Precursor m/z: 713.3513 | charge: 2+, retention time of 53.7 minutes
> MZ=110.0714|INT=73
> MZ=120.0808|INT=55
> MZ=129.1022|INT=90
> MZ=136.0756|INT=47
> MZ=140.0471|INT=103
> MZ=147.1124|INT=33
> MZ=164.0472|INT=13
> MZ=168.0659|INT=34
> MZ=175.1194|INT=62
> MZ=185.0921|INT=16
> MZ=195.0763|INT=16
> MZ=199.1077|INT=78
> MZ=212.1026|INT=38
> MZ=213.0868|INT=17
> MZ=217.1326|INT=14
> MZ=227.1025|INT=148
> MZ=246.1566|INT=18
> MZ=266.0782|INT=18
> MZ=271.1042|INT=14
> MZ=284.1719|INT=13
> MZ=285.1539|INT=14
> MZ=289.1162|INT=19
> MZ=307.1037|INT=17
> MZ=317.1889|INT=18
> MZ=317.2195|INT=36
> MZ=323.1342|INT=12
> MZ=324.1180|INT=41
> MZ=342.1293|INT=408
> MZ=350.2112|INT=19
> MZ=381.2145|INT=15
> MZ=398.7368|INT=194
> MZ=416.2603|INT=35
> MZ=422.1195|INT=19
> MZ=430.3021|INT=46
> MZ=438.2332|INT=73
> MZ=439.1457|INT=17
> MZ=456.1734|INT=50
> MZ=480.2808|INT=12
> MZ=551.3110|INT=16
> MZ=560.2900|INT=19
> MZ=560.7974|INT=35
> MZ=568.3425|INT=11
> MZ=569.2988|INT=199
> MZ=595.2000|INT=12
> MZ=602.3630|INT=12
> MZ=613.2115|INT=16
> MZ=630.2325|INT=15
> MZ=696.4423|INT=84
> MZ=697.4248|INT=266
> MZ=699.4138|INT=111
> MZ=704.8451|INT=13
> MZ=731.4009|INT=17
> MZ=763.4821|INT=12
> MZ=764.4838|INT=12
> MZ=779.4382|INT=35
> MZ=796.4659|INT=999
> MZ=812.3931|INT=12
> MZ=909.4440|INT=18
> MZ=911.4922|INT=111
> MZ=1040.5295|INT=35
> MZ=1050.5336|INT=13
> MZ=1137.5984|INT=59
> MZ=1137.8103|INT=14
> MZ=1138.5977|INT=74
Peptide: SSNPEDPPSVVAAR 99%
Chemical formula: C59H96N18O23; Error: -1.1 ppm; Backbone bonds with an ion: 10 of 13; Protein's organism: Nematostella vectensis; Residues the ladder does not order: S1-N3, S9-V10
Annotation: 175.1194: y1 | 185.0921: int(PS) | 199.1077: int(PE-CO) | 212.1026: int(NP) | 213.0868: int(DP) | 227.1025: int(PE) | 246.1566: y2 | 271.1042: b3-H2O | 289.1162: b3 | 317.1889: y3 | 324.1180: int(PED-H2O) | 342.1293: int(PED) | 350.2112: y7^2 | 381.2145: int(PPSV) | 398.7368: y8^2 | 416.2603: y4 | 456.1734: int(NPED) | 480.2808: int(PPSVV) | 560.2900: y11-H2O^2 | 569.2988: y11^2 | 602.3630: y6 | 613.2115: b6-NH3 | 630.2325: b6 | 699.4138: y7 | 704.8451: p-NH3^2 | 779.4382: y8-NH3 | 796.4659: y8 | 911.4922: y9 | 1040.5295: y10 | 1137.5984: y11 | 1138.5977: y11+i

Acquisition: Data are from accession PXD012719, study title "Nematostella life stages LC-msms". Organism: Nematostella vectensis. Enzymatic digestion was performed using trypsin. The instrument in this experiment was Q Exactive; ions were fragmented by HCD.